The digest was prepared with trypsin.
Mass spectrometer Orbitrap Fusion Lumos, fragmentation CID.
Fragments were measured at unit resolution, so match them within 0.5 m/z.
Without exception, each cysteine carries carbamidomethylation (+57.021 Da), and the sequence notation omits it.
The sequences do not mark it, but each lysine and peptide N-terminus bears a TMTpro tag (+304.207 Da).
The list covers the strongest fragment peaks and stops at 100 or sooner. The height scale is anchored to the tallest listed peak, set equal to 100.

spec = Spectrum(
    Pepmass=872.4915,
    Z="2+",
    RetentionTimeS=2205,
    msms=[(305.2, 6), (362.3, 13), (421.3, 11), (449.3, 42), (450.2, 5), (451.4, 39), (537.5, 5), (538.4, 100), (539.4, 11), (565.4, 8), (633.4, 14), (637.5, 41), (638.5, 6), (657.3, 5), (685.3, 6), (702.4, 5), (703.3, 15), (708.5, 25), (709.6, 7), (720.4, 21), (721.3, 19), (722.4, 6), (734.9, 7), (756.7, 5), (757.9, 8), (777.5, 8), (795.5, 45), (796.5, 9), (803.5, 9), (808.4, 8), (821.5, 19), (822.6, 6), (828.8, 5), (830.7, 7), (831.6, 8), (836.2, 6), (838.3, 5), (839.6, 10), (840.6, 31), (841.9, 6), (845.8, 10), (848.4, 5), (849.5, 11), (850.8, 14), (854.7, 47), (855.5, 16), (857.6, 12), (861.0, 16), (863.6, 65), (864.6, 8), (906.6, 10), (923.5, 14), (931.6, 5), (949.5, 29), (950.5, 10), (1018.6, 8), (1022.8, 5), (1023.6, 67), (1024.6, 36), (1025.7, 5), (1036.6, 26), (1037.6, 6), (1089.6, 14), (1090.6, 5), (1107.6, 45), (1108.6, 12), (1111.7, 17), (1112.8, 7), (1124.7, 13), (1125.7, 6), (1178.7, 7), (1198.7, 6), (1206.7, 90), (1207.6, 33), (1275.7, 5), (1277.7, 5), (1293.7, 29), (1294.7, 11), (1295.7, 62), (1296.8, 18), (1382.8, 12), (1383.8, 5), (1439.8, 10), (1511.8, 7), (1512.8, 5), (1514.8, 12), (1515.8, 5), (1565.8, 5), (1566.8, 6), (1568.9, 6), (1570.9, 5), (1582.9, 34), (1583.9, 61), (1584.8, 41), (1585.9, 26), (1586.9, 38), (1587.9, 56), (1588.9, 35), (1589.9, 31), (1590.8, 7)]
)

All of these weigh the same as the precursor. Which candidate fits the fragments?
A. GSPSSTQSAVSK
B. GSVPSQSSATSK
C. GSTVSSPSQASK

Candidate A, GSPSSTQSAVSK. Looking at matched b and y ions, we get 21 for A, 9 for B and 8 for C.

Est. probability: 99%
Fragment assignments: 362.3 is b1, 421.3 is a2, 449.3 is b2, 450.2 is b2 M+1, 451.4 is y1, 538.4 is y2, 539.4 is y2 M+1, 633.4 is b4, 637.5 is y3, 638.5 is y3 M+1, 702.4 is b5-H2O, 708.5 is y4, 709.6 is y4 M+1, 720.4 is b5, 777.5 is y5-H2O, 795.5 is y5, 796.5 is y5 M+1, 803.5 is b6-H2O, 821.5 is b6, 822.6 is b6 M+1, 863.6 is prec-H2O++, 906.6 is y6-NH3, 923.5 is y6, 931.6 is b7-H2O, 949.5 is b7, 950.5 is b7 M+1, 1018.6 is b8-H2O, 1024.6 is y7, 1025.7 is y7 M+1, 1036.6 is b8, 1037.6 is b8 M+1, 1089.6 is b9-H2O, 1107.6 is b9, 1108.6 is b9 M+1, 1111.7 is y8, 1112.8 is y8 M+1, 1178.7 is a10, 1198.7 is y9, 1206.7 is b10, 1207.6 is b10 M+1, 1275.7 is b11-H2O, 1277.7 is y10-H2O, 1293.7 is b11, 1294.7 is b11 M+1, 1295.7 is y10, 1296.8 is y10 M+1, 1382.8 is y11, 1383.8 is y11 M+1